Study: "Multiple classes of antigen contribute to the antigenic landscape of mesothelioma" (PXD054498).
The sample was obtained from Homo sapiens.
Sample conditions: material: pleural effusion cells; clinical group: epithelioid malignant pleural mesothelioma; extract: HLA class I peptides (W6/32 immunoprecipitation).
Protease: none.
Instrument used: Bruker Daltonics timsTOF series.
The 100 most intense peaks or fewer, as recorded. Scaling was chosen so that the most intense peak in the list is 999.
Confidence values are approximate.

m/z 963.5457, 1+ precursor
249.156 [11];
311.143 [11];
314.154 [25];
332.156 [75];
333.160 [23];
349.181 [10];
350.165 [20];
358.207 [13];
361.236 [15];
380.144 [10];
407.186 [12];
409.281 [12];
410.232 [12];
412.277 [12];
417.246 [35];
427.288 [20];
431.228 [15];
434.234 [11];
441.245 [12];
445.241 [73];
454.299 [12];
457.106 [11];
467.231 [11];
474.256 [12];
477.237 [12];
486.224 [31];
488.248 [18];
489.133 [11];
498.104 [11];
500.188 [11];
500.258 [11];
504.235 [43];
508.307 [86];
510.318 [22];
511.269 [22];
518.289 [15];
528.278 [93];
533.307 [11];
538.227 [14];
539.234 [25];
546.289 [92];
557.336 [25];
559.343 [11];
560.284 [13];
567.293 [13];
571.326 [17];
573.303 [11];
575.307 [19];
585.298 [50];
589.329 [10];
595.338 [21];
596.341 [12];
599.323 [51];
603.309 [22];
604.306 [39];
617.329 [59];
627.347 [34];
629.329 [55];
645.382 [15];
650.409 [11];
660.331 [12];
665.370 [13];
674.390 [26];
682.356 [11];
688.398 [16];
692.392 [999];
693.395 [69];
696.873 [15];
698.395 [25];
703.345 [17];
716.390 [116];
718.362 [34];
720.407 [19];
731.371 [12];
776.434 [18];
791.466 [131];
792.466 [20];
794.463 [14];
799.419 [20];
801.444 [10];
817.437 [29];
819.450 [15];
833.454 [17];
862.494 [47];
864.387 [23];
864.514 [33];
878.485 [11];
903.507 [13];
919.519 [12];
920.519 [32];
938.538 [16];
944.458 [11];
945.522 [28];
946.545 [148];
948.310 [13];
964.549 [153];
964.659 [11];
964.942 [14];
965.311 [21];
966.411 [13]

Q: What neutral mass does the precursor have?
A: Subtract 1.00728 from the m/z and multiply the result by 1: 962.538 Da.

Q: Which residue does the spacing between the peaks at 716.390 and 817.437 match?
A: A difference of 101.047 is observed; it matches threonine (T), residue mass 101.048.

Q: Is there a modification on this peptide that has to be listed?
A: No, there is none to report.

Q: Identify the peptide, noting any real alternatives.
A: TAVPSFLTK
Confidence in the match: almost certain, 99%

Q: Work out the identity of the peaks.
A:
* 332.156 = internal-PSF
* 333.160 = internal-PSF iso1
* 431.228 = internal-VPSF
* 445.241 = internal-PSFL
* 508.307 = y4+
* 546.289 = internal-PSFLT
* 575.307 = a6+
* 585.298 = b6-H2O+
* 595.338 = y5+
* 596.341 = y5+ iso1
* 603.309 = b6+
* 688.398 = a7+
* 692.392 = y6+
* 693.395 = y6+ iso1
* 716.390 = b7+
* 799.419 = b8-H2O+
* 817.437 = b8+
* 862.494 = y8+
* 945.522 = parent-H2O+

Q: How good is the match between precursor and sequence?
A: Taking 963.5510 as the calculated m/z, the error equals -5.5 ppm.

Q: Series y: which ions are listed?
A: y4, y5, y6 and y8.

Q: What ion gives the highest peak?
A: m/z: 692.392 | Ion: y6+ | Description: the last 6 residues (PSFLTK), charge 1+

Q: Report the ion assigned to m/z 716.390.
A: At m/z 716.390 the ion is b7+, which denotes the first 7 residues (TAVPSFL), charge 1+.